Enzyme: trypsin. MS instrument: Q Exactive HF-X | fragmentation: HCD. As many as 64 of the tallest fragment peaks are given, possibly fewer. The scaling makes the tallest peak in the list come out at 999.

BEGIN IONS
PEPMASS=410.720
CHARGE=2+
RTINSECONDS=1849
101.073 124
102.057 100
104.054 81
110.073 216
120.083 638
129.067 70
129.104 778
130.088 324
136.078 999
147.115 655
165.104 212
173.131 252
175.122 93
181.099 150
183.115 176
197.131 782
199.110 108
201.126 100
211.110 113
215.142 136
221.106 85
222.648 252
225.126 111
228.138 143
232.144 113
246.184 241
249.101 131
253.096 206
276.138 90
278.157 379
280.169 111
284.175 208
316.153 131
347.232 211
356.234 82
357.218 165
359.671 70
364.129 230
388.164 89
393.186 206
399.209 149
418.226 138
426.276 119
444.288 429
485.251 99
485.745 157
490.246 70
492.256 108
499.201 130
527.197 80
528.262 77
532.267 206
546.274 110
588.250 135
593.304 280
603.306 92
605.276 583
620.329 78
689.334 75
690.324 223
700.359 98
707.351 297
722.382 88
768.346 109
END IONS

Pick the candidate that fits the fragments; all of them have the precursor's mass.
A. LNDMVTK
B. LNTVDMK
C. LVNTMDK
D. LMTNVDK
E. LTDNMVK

Answer: B

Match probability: 99%
Peak annotations: imm(M) (104.054) | y1-18 (129.104) | y1-17 (130.088) | y1 (147.115) | b2-17 (211.110) | b2 (228.138) | y2 (278.157) | int(TVD) (316.153) | y3 (393.186) | y4 (492.256) | y5 (593.304) | y6-18 (689.334) | y6-17 (690.324) | y6 (707.351)